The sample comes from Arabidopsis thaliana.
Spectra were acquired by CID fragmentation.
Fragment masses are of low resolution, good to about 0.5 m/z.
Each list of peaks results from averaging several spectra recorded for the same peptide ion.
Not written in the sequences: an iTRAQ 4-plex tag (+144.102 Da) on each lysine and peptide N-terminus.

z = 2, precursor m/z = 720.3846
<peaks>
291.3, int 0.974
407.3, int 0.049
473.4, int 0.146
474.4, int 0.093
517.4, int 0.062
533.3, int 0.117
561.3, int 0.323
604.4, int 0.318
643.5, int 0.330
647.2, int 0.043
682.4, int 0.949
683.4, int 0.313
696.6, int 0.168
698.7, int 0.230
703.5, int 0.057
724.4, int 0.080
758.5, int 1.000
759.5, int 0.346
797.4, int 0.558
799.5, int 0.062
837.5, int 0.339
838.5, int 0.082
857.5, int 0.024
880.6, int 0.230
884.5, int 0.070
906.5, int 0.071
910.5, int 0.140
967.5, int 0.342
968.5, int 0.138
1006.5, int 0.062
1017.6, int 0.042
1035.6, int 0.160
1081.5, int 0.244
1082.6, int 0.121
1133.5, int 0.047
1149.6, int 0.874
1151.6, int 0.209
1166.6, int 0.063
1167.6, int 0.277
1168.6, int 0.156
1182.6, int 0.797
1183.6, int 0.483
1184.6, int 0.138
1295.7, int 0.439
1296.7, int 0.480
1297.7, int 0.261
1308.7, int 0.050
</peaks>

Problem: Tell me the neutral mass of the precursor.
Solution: Mass (neutral) 1438.755 Da, computed as (m/z − 1.00728) × 2.

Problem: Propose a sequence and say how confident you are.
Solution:
  ITNGLDFEDK | almost certain, 99%

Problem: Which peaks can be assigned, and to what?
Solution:
758.5,b6
291.3,y1
682.4,y4
1149.6,b9
1182.6,y9
797.4,y5
1183.6,y9 M+1
759.5,b6 M+1
967.5,y7
643.5,b5
683.4,y4 M+1
1081.5,y8
473.4,b3
910.5,y6
968.5,y7 M+1
1082.6,y8 M+1
1006.5,a8
517.4,y3-H2O
1017.6,b8-NH3